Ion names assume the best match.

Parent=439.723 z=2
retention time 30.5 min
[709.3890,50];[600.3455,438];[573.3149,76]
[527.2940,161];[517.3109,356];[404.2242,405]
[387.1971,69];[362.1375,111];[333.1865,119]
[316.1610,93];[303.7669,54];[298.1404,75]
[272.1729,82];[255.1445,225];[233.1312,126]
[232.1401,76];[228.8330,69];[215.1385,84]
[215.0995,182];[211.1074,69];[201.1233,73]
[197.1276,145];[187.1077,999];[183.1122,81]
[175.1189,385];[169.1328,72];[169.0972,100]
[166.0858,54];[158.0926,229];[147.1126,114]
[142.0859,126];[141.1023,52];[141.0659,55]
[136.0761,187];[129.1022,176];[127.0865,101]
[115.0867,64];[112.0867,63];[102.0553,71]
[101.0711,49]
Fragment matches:
175.1189 → y1 +R
232.1401 → y2 +G
333.1865 → y3 +T
404.2242 → y4 +A
517.3109 → y5 +L
215.0995 → b2 +DV
362.1375 → b3 +M[+15.9949]
158.0926 → y1-NH3
316.1610 → y3-NH3
387.1971 → y4-NH3
600.3455 → y6-CH4SO
298.1404 → b3-CH4SO
187.1077 → a2
112.0867 → immonium R-NH3
Proposed peptides:
  DVM[+15.9949]LATGR (0.99)
Elemental formula: C35H63N11O13S
Matched intensity: 59%
Backbone bonds with an ion: 6 of 7
Measured neutral mass: 877.431 Da
Residues whose order the peaks leave open: D1-V2

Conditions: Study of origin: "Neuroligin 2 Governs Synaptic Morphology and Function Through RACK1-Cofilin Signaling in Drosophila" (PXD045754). The sample under study is from Drosophila melanogaster. Recorded for this sample: extract: affinity pull-down. The protease here was trypsin. Acquisition: HCD on Q Exactive.